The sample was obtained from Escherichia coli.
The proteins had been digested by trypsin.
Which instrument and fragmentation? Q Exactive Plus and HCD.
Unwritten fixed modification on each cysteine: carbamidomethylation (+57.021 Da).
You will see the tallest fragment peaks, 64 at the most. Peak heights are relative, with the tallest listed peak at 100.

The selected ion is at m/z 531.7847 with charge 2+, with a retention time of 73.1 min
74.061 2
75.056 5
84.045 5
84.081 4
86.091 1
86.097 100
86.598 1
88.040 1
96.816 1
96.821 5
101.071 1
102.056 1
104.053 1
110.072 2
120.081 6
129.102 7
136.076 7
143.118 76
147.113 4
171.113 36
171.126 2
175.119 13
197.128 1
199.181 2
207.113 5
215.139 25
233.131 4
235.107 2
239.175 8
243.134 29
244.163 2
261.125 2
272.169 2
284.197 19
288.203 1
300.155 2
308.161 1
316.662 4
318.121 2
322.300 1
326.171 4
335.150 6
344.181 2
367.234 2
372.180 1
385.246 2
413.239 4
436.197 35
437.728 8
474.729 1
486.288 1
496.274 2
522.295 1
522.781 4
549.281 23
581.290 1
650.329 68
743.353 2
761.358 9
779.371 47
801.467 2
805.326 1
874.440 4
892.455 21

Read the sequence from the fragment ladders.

The precursor ion (m/z 531.7847, charge 2+) has a neutral mass of 1061.555 Da.

y ladder from the C-terminus, baseline water + proton = 19.018:
y1 175.119: +156.101 = R
y2 335.150: +160.031 = C(+57.02)
y3 436.197: +101.047 = T
y4 549.281: +113.084 = L/I
y5 650.329: +101.048 = T
y6 779.371: +129.042 = E
y7 892.455: +113.084 = L/I
Interval from the last y ion to the full peptide (MH+): 170.11 = maybe A + V, or G + L/I; order not shown

Reading from the N-terminal end, the b series starts at a proton (1.007):
b2 171.113: +170.106 = maybe A + V, or G + L/I; order not shown
b3 284.197: +113.084 = L/I
b4 413.239: +129.042 = E

From these steps alone: <gap 170.106>LETLTCR. Any L could be I.

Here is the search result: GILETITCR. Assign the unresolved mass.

GI accounts for the 170.106 gap (calc. 170.106).
Peptide mass: 1061.554 Da (calculated).

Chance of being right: 0.99
Identified fragments:
* 74.061 = T immonium
* 84.045 = E-H2O immonium
* 86.097 = L/I immonium
* 102.056 = E immonium
* 143.118 = a2
* 171.113 = b2
* 175.119 = y1
* 197.128 = int. TI-H2O
* 215.139 = int. TI
* 243.134 = int. LE
* 284.197 = b3
* 316.662 = y5-H2O++
* 318.121 = y2-NH3
* 326.171 = int. LET-H2O
* 335.150 = y2
* 344.181 = int. LET
* 385.246 = a4
* 413.239 = b4
* 436.197 = y3
* 437.728 = y7-H2O++
* 496.274 = b5-H2O
* 522.781 = p-H2O++
* 549.281 = y4
* 650.329 = y5
* 761.358 = y6-H2O
* 779.371 = y6
* 874.440 = y7-H2O
* 892.455 = y7